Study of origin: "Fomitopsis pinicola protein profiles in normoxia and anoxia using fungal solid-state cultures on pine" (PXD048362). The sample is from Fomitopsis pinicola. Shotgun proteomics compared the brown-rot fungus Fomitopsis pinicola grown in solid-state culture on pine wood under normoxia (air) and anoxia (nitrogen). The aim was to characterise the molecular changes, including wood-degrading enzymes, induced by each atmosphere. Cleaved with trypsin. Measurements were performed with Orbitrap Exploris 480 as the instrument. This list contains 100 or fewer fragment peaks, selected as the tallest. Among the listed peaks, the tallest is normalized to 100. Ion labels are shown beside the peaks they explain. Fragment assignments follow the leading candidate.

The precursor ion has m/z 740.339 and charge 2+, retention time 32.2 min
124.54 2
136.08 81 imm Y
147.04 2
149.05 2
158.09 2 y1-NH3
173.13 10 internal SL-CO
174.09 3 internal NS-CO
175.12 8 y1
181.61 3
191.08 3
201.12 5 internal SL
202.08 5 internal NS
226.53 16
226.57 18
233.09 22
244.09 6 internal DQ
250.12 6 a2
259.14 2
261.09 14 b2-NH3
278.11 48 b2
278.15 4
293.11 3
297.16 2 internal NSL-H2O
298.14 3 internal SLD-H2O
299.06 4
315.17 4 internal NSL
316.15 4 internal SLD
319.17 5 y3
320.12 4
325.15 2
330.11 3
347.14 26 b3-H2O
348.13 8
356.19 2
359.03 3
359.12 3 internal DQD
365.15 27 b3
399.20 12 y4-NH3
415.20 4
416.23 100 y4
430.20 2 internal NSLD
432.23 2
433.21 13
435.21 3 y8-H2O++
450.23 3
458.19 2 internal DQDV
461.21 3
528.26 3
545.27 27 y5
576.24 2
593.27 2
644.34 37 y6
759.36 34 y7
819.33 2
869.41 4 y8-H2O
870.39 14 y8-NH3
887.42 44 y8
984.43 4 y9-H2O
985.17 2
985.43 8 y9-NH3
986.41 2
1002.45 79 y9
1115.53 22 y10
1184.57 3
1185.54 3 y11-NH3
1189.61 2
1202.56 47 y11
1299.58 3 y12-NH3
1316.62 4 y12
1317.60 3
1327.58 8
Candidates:
1) YNSLDQDVEPGSR, almost certain
Molecular formula: C61H94N18O25
Calculated mass: 1478.6638 Da
Matched intensity: 82%
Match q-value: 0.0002
Observed mass: 1478.663 Da
Order not fixed by the main ion series: G11-S12